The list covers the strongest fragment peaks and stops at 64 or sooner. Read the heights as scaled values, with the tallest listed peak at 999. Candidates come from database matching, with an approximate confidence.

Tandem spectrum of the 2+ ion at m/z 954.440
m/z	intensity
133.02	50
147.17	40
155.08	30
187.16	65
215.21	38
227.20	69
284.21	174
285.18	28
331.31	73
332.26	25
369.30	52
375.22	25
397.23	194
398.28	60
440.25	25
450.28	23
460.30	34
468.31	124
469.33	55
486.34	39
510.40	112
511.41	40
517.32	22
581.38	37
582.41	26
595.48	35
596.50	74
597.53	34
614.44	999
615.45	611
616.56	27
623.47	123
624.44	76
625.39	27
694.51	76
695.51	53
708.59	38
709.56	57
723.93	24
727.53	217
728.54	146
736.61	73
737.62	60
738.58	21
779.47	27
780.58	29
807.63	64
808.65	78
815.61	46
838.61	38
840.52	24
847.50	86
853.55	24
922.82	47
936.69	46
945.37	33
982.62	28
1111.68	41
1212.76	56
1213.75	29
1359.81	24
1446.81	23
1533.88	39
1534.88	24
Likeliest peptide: TLC[+57.0215]SSM[+15.9949]TEEDIDHLIK, probability 90%
Calculated monoisotopic mass: 1906.8652 Da | Intensity explained: 15% | Backbone bonds with an ion: 10 of 15 | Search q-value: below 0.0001 | Residues whose order the peaks leave open: T1-L2, D10-D12, H13-I15
Peak identities: 510.40 is y4, 847.50 is y14 2+, 187.16 is a2, 1212.76 is y10, 1111.68 is y9, 147.17 is y1, 511.41 is y4 iso1, 1533.88 is y13, 215.21 is b2, 1213.75 is y10 iso1, 982.62 is y8, 779.47 is b7-H2O, 375.22 is b3, 1359.81 is y11, 1534.88 is y13 iso1, 723.93 is y12 2+, 853.55 is y7, 1446.81 is y12

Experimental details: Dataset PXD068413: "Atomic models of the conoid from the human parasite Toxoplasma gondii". Organism: Toxoplasma gondii. The proteins underwent trypsin digestion. Recorded on Orbitrap Eclipse. MS2 resolution: low (0.5 m/z tolerance).